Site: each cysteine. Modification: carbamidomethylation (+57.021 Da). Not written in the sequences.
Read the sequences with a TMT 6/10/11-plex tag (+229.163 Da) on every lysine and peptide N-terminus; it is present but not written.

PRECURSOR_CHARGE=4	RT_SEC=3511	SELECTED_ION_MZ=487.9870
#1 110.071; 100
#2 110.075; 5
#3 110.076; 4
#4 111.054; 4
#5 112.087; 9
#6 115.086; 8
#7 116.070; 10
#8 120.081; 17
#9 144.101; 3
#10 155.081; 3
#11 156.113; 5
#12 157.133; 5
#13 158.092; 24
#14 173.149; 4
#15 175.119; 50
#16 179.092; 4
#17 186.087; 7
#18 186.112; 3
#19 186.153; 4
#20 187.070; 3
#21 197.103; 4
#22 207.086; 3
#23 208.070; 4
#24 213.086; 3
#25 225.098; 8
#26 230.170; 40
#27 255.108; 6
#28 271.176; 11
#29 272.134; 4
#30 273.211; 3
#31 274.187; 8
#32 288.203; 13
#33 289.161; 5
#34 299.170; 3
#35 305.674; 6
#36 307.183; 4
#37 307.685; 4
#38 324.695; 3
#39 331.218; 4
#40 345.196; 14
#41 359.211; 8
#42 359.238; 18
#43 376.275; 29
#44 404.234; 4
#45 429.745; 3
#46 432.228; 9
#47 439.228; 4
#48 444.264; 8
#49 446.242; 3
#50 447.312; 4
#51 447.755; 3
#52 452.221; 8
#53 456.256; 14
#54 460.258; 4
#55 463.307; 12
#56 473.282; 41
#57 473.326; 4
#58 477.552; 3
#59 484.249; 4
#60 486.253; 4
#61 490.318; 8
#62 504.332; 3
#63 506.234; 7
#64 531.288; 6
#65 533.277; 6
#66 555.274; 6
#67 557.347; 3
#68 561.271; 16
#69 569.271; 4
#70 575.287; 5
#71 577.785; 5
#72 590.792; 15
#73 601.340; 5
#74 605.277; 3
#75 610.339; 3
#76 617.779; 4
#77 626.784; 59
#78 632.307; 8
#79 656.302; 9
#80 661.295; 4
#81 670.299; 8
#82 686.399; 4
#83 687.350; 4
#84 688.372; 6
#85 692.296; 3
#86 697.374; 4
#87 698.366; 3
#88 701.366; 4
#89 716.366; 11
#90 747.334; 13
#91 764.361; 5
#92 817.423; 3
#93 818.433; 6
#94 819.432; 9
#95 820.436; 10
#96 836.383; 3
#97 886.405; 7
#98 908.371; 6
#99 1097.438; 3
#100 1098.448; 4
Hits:
  DSEADRFSDSHNALR: 99%
Mods: only the fixed ones
Chemical formula: C77[13C]4H126N25[15N]O30
Precursor mass error: -2.5 ppm
Explained intensity: 61%
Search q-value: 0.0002
Protein match: Nuclear pore membrane glycoprotein 210 (NUP210, Q8TEM1)
Residues: 164-178
Neutral mass: 1947.919 Da
Labelled peaks: 110.071: imm H | 112.087: imm R-17 | 120.081: imm F | 158.092: y1-17 | 175.119: y1 | 186.087: internal NA | 187.070: internal AD | 197.103: internal SH-28 | 207.086: internal SH-18 | 225.098: internal SH | 230.170: whole tag | 271.176: y2-17 | 272.134: internal DR | 288.203: y2 | 299.170: internal NAL | 305.674: y5^2+ | 345.196: b1 | 359.238: y3 | 404.234: a2 | 432.228: b2 | 452.221: b6^2+ | 456.256: y4-17 | 473.282: y4 | 506.234: internal DRFS | 533.277: a3 | 561.271: b3 | 569.271: b8^2+ | 610.339: y5 | 617.779: b9-18^2+ | 626.784: b9^2+ | 632.307: b4 | 661.295: b10-18^2+ | 670.299: b10^2+ | 697.374: y6 | 747.334: b5 | 886.405: b6-17

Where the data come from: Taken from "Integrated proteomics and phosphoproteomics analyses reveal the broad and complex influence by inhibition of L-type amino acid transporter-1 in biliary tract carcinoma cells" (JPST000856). Species of origin: Homo sapiens. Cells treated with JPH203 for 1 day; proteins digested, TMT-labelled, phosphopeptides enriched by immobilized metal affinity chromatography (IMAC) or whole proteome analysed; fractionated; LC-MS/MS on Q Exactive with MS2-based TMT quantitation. Sample conditions: strain: KKU-055; material: biliary tract cancer cells; extract: whole proteome. Digest: trypsin. The data come from Q Exactive.